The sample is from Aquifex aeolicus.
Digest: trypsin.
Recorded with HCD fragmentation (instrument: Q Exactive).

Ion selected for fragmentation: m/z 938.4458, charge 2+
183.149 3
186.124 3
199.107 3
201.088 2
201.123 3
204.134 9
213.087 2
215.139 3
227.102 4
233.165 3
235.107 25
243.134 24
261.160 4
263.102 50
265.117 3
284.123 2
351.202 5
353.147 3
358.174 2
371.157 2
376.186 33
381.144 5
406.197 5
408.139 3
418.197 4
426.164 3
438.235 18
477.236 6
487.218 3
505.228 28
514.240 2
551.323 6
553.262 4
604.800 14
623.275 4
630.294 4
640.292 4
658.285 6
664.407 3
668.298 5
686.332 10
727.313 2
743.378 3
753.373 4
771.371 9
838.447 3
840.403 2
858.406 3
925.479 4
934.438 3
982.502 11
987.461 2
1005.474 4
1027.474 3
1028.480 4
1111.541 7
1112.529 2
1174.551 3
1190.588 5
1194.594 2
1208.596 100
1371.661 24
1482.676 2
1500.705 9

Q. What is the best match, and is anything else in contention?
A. DFLEYPEGSC[Propionamide]LISFGK, 90%

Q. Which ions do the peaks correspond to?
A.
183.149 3 unassigned
186.124 3 y2-H2O
199.107 3 PE-CO internal
201.088 2 unassigned
201.123 3 IS internal
204.134 9 y2
213.087 2 unassigned
215.139 3 LE-CO internal
227.102 4 PE internal
233.165 3 FL-CO internal
235.107 25 a2
243.134 24 LE internal
261.160 4 FL internal
263.102 50 b2
265.117 3 unassigned
284.123 2 PEG internal
351.202 5 y3
353.147 3 unassigned
358.174 2 b3-H2O
371.157 2 PEGS internal
376.186 33 b3
381.144 5 unassigned
406.197 5 LEY internal
408.139 3 unassigned
418.197 4 unassigned
426.164 3 unassigned
438.235 18 y4
477.236 6 a4
487.218 3 b4-H2O
505.228 28 b4
514.240 2 unassigned
551.323 6 y5
553.262 4 FLEY internal
604.800 14 y11++
623.275 4 unassigned
630.294 4 unassigned
640.292 4 unassigned
658.285 6 PEGSC[Propionamide]L internal
664.407 3 y6
668.298 5 b5
686.332 10 y12++
727.313 2 unassigned
743.378 3 unassigned
753.373 4 unassigned
771.371 9 unassigned
838.447 3 y7
840.403 2 unassigned
858.406 3 unassigned
925.479 4 y8
934.438 3 unassigned
982.502 11 y9
987.461 2 unassigned
1005.474 4 unassigned
1027.474 3 unassigned
1028.480 4 unassigned
1111.541 7 y10
1112.529 2 unassigned
1174.551 3 unassigned
1190.588 5 y11-H2O
1194.594 2 unassigned
1208.596 100 y11
1371.661 24 y12
1482.676 2 unassigned
1500.705 9 y13

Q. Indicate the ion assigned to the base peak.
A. Ion y11 is the peak at m/z 1208.596: the last 11 residues (PEGSCLISFGK), charge 1+.

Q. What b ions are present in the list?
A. b2, b3, b4 and b5.

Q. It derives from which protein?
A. Ribonuclease PH (rph, O67069), residues 19 to 34.